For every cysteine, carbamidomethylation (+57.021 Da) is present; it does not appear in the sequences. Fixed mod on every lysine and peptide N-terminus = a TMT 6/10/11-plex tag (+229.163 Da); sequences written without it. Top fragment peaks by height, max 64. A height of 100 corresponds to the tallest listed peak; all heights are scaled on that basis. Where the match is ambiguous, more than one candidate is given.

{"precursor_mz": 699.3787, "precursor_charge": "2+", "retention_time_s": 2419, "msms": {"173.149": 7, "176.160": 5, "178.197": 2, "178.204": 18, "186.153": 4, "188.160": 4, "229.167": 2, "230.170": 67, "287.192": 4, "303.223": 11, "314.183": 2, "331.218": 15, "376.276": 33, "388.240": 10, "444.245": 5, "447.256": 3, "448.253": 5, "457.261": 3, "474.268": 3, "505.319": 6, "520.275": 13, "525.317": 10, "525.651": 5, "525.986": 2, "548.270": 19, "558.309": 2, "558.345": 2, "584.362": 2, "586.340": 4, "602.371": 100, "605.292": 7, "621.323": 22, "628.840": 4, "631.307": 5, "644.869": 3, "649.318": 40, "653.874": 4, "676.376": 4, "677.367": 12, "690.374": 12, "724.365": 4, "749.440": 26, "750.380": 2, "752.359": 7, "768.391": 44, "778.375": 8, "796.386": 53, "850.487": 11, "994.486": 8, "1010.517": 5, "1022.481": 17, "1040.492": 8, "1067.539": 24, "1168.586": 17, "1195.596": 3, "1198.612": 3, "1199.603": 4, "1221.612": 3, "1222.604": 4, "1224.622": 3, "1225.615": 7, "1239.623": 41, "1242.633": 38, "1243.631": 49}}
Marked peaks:
ion	m/z
y1+	376.28
y2+	505.32
y3+	602.37
y4+	749.44
y5+	850.49
y6+	1010.52
y7+	1067.54
b1+	331.22
b2+	388.24
b3+	548.27
b4+	649.32
b5+	796.39
b7+	1022.48
y3-H2O+	584.36
b4-H2O+	631.31
b5-H2O+	778.38
a1+	303.22
a3+	520.28
a4+	621.32
a5+	768.39
a7+	994.49
prec-H2O++	690.37
whole tag	230.17
Match: TGCTFPEK [99%]
Modified residues: only the fixed ones
Precursor mass error: +0.2 ppm
Bonds covered: 7 of 7
Protein match: Adenosine kinase (Adk, P55264)
Species: Mus musculus
Order not fixed by the main ion series: none

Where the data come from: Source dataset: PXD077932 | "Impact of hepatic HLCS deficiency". Taxonomy: Mus musculus. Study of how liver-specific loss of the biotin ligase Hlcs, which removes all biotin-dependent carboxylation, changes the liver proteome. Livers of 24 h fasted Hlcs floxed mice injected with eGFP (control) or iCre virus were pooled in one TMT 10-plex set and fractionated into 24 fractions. Recorded for this sample: run type: fraction series; material: liver; genotype: Hlcs floxed; time: 24 h fasted; tmt mix: eGFP-injected control and iCre-injected Hlcs liver knockout; fraction: 3. Protease used: trypsin. Instrument: Orbitrap Fusion Lumos, HCD.